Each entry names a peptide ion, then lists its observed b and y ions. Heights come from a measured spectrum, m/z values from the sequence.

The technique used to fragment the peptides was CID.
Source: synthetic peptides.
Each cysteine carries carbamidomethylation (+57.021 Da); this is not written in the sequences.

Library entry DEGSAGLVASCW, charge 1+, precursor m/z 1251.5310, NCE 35
365.128 50 y2
389.130 20 b4
452.160 91 y3
460.167 20 b5
523.197 131 y4
622.265 555 y5
630.273 212 b7
729.341 999 b8
735.349 81 y6
792.371 323 y7
800.378 787 b9
863.408 282 y8
887.411 575 b10
950.440 111 y9
1007.461 504 y10
1047.441 626 b11
1136.504 40 y11

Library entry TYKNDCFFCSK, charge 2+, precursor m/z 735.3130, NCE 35
234.145 30 y2
265.118 20 b2
393.213 20 b3
394.175 120 y3
507.256 70 b4
541.244 130 y4
603.258 999 y9^2+
622.283 170 b5
684.789 160 y10^2+
688.312 90 y5
782.314 30 b6
848.343 330 y6
929.382 50 b7
963.370 230 y7
1076.451 80 b8
1077.413 659 y8
1205.508 160 y9
1236.481 50 b9
1323.513 20 b10

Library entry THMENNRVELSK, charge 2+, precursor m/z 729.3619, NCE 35
234.145 100 y2
239.114 340 b2
347.229 260 y3
364.145 10 b6^2+
370.154 300 b3
442.196 70 b7^2+
476.271 140 y4
480.267 30 y8^2+
491.730 40 b8^2+
499.197 190 b4
544.788 30 y9^2+
556.251 519 b9^2+
575.340 140 y5
610.309 490 y10^2+
613.240 839 b5
656.309 999 b11^2+
678.838 500 y11^2+
845.484 80 y7
883.384 220 b7
959.527 330 y8
982.452 200 b8
1088.569 420 y9
1111.495 749 b9
1219.610 789 y10
1224.579 450 b10
1311.611 130 b11

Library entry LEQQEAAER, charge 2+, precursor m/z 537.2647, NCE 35
175.119 128 y1
243.134 393 b2
304.162 298 y2
352.172 21 y6^2+
371.193 181 b3
375.199 457 y3
416.201 819 y7^2+
446.236 563 y4
480.723 181 y8^2+
499.251 244 b4
575.278 553 y5
628.294 181 b5
699.331 128 b6
703.337 563 y6
770.368 96 b7
831.396 999 y7
899.411 128 b8
960.438 53 y8

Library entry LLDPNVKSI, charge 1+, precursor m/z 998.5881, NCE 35
347.229 50 y3
439.255 190 b4
446.297 30 y4
553.298 50 b5
652.366 649 b6
657.393 999 y6
772.420 80 y7
780.461 110 b7
867.493 440 b8
885.504 130 y8

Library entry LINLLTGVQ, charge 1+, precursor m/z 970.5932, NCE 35
341.218 20 b3
454.302 60 b4
517.298 10 y5
567.386 110 b5
668.434 140 b6
725.456 110 b7
744.425 10 y7
824.524 999 b8

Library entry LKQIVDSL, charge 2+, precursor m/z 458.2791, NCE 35
132.102 20 y1
219.134 240 y2
242.186 210 b2
334.161 410 y3
349.216 20 b6^2+
370.245 120 b3
392.732 150 b7^2+
401.737 90 y7^2+
433.229 310 y4
483.329 509 b4
546.313 80 y5
582.397 999 b5
674.372 250 y6
697.424 260 b6
784.456 220 b7
802.467 70 y7

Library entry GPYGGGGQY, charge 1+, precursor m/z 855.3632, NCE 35
310.140 91 y2
318.145 73 b3
367.161 18 y3
424.183 36 y4
432.188 109 b5
481.204 109 y5
489.209 218 b6
538.226 527 y6
546.231 182 b7
674.289 999 b8
701.289 327 y7
798.342 164 y8

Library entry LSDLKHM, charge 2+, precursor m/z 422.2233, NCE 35
150.058 158 y1
201.123 315 b2
264.652 105 y4^2+
287.117 368 y2
316.150 263 b3
322.165 473 y5^2+
347.698 131 b6^2+
365.681 868 y6^2+
415.212 184 y3
429.234 53 b4
528.296 342 y4
557.329 79 b5
643.323 999 y5
694.388 131 b6
730.355 605 y6

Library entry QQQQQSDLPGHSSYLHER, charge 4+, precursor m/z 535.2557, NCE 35
239.794 170 y5^3+
257.124 113 b2
304.162 75 y2
385.183 75 b3
394.860 773 y10^3+
432.555 924 y11^3+
441.220 75 y3
446.220 19 y7^2+
470.897 38 y12^3+
499.908 604 y13^3+
513.242 75 b4
514.749 57 y8^2+
543.260 113 y9^2+
585.280 245 y15^3+
591.786 999 y10^2+
624.292 94 b11^2+
627.966 189 y16^3+
641.300 38 b5
648.328 302 y11^2+
705.842 509 y12^2+
711.324 38 b13^2+
749.358 641 y13^2+
804.400 38 y6
813.387 38 y14^2+
843.359 264 b7
891.432 19 y7
956.443 38 b8

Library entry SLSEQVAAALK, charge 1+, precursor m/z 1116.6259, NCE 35
331.234 57 y3
402.271 340 y4
417.198 34 b4
473.308 647 y5
545.257 114 b5
572.377 307 y6
644.325 170 b6
700.435 284 y7
715.362 238 b7
786.399 511 b8
829.478 193 y8
857.436 999 b9
916.510 352 y9
970.520 443 b10
1029.594 23 y10

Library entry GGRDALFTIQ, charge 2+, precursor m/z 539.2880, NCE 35
260.160 150 y2
361.208 210 y3
409.711 80 b8^2+
457.215 789 b5
466.253 430 b9^2+
482.267 20 y8^2+
508.277 260 y4
510.777 50 y9^2+
570.299 220 b6
621.361 20 y5
717.368 470 b7
818.416 290 b8
931.500 999 b9